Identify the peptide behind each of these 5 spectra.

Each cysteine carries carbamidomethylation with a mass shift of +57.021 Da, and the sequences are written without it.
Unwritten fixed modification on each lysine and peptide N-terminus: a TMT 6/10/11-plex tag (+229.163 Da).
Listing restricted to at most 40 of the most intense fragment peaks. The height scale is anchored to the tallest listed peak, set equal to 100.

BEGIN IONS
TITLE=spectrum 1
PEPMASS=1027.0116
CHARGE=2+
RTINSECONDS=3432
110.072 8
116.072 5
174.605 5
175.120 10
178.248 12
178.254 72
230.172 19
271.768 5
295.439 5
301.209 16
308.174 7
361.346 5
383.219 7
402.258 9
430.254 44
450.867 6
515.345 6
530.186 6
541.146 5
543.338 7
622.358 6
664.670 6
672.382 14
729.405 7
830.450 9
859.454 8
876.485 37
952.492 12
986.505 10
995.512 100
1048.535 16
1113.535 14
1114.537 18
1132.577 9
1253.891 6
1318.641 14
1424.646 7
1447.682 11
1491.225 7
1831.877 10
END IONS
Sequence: AEIEGEM(ox)GDSHVGLHAR
Confidence in the match: almost certain, 99%
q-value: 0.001
Protein match: Protein RecA (recA, B8G068)
Annotated peaks: y1 at 175.120; y3 at 383.219; y8 at 876.485; y10 at 1048.535; b1 at 301.209; b2 at 430.254; b3 at 543.338; b4 at 672.382; b5 at 729.405; y8-NH3 at 859.454; b9-CH4SO at 1113.535; a2 at 402.258; a3 at 515.345; int GLH at 308.174; imm. H at 110.072; whole tag at 230.172; b9-CH4SO isotope at 1114.537

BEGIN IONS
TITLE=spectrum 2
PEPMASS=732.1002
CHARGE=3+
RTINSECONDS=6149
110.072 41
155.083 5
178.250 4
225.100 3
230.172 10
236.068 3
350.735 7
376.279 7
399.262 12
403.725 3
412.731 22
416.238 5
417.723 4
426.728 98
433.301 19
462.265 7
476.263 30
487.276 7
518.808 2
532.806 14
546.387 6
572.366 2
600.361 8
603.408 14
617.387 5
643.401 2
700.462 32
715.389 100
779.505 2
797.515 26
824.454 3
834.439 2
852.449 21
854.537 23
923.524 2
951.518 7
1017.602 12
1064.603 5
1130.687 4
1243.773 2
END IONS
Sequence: GEALDHVLLYGPPGLGK
Confidence in the match: almost certain, 99%
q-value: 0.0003
Protein match: Holliday junction branch migration complex subunit RuvB (ruvB, B8FQV5)
Annotated peaks: y1 at 376.279; y2 at 433.301; y3 at 546.387; y4 at 603.408; y5 at 700.462; y5++ at 350.735; y6 at 797.515; y6++ at 399.262; y7 at 854.537; y8 at 1017.602; y9 at 1130.687; y10 at 1243.773; b2 at 416.238; b3 at 487.276; b4 at 600.361; b5 at 715.389; b6 at 852.449; b6++ at 426.728; b7 at 951.518; b7++ at 476.263; b8 at 1064.603; b8++ at 532.806; b6-H2O at 834.439; b6-H2O++ at 417.723; a4 at 572.366; a6 at 824.454; a7 at 923.524; int GP at 155.083; imm. H at 110.072; whole tag at 230.172

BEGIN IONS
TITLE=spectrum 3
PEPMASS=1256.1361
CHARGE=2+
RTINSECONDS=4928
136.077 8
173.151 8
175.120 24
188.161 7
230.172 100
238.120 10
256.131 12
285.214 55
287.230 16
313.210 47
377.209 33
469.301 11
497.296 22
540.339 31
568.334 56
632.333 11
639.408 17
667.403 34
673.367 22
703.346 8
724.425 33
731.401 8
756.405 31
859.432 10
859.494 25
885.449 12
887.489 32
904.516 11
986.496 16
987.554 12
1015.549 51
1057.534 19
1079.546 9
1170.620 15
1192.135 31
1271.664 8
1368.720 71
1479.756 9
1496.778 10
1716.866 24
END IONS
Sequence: M(ox)PSAVGYQPTLATEM(ox)GALQER
Confidence in the match: highly likely, 90%
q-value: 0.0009
Protein match: ATP synthase subunit beta (atpD, B8FZ34)
Annotated peaks: y1 at 175.120; y6 at 673.367; b1 at 377.209; b4 at 632.333; b5 at 731.401; b8 at 1079.546; y7-CH4SO at 756.405; y8-CH4SO at 885.449; y9-CH4SO at 986.496; y10-CH4SO at 1057.534; y11-CH4SO at 1170.620; y12-CH4SO at 1271.664; y13-CH4SO at 1368.720; y14-CH4SO at 1496.778; y16-CH4SO at 1716.866; b3-CH4SO at 497.296; b4-CH4SO at 568.334; b5-CH4SO at 667.403; b6-CH4SO at 724.425; b7-CH4SO at 887.489; b8-CH4SO at 1015.549; imm. Y at 136.077; whole tag at 230.172

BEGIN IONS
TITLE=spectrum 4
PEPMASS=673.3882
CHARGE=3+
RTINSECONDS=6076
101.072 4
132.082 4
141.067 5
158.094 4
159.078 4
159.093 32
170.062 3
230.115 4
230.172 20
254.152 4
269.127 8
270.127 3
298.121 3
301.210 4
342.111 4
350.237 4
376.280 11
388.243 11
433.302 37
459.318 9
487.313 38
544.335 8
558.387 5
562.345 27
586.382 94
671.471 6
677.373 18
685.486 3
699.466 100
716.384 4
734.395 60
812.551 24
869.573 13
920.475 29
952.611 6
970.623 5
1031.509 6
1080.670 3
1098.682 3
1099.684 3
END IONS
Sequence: ASVVLIGTQWGDEGK
Confidence in the match: almost certain, 99%
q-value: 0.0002
Protein match: Adenylosuccinate synthetase (purA, B8G0I5)
Annotated peaks: y1 at 376.280; y2 at 433.302; y3 at 562.345; y4 at 677.373; y5 at 734.395; y6 at 920.475; b1 at 301.210; b2 at 388.243; b3 at 487.313; b4 at 586.382; b5 at 699.466; b6 at 812.551; b7 at 869.573; b8 at 970.623; b9 at 1098.682; y3-H2O at 544.335; y5-H2O at 716.384; y7-NH3 at 1031.509; b8-H2O at 952.611; b9-H2O at 1080.670; a3 at 459.318; a4 at 558.387; a5 at 671.471; int GT-H2O at 141.067; int GT at 159.078; int TQ at 230.115; imm. Q at 101.072; imm. W at 159.093; whole tag at 230.172; b9 isotope at 1099.684

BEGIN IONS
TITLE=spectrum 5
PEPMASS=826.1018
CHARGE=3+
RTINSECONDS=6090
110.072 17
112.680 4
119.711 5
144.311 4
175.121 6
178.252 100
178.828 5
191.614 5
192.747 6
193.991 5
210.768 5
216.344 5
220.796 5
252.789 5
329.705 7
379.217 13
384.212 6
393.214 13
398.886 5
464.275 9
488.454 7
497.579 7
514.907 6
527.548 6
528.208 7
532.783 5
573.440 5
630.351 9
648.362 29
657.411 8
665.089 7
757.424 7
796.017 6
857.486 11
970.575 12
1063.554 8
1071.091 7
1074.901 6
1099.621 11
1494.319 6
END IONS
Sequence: FSPSHFTQSEEIAEAIQAVR
Confidence in the match: highly likely, 90%
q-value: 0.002
Protein match: cysteine desulfurase (Dhaf_1219, B8G161)
Annotated peaks: y1 at 175.121; y6 at 657.411; y8 at 857.486; y9 at 970.575; y10 at 1099.621; b2 at 464.275; b4 at 648.362; b5++ at 393.214; b4-H2O at 630.351; b5-H2O++ at 384.212; imm. H at 110.072

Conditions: The sample was prepared from Desulfitobacterium hafniense DCB-2. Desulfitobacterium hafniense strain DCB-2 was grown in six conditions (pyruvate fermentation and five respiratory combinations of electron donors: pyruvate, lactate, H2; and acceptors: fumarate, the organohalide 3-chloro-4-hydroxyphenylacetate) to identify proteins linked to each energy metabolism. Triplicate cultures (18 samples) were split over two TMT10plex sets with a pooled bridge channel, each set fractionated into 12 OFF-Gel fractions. Cell pellets sonicated, SDS-solubilised, FASP digestion with Lys-C/trypsin, TMT10plex labelling, pooled, OFF-Gel fractionation into 12 fractions; nano RP C18 LC on Orbitrap Fusion Lumos, top-speed DDA with HCD. Digested with trypsin. Measured on Orbitrap Fusion Lumos (HCD).